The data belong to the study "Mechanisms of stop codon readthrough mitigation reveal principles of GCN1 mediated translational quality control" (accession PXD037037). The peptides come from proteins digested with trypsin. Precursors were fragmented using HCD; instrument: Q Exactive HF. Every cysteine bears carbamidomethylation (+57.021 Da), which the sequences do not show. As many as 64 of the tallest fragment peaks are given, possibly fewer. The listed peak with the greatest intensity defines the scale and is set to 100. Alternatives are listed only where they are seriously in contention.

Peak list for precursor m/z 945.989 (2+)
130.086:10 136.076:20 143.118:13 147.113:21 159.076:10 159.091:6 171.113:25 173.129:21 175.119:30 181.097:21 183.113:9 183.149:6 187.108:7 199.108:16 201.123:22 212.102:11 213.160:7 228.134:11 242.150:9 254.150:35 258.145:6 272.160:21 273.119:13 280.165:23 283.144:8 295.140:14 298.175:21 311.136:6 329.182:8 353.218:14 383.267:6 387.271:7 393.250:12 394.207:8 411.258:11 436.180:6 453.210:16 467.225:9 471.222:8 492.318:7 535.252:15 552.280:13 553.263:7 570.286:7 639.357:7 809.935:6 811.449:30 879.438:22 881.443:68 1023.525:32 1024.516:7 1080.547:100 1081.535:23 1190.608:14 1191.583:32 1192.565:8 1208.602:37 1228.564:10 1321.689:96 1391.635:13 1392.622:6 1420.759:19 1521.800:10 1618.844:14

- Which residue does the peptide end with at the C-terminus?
  It is arginine (R).

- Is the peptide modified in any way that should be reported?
  None to report.

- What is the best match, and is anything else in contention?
  SANPTVLQGPDNYFLVR
ID confidence: near certain, 99%

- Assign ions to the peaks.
  m/z 136.076: Y immonium
m/z 159.076: b(2)
m/z 171.113: int PT-CO
m/z 173.129: int TV-CO
m/z 175.119: y(1)
m/z 181.097: int PT-H2O
m/z 183.113: int TV-H2O
m/z 199.108: int PT
m/z 201.123: int TV
m/z 212.102: int NP
m/z 213.160: int VL
m/z 242.150: int LQ
m/z 273.119: b(3)
m/z 280.165: int PTV-H2O
m/z 298.175: int PTV
m/z 387.271: y(3)
m/z 411.258: int PTVL
m/z 453.210: b(5)-H2O
m/z 471.222: b(5)
m/z 552.280: b(6)-H2O
m/z 553.263: b(6)-NH3
m/z 570.286: b(6)
m/z 809.935: y(14)++
m/z 811.449: y(6)
m/z 1023.525: y(8)
m/z 1080.547: b(11)
m/z 1190.608: y(10)-H2O
m/z 1191.583: y(10)-NH3
m/z 1208.602: y(10)
m/z 1321.689: y(11)
m/z 1420.759: y(12)
m/z 1521.800: y(13)
m/z 1618.844: y(14)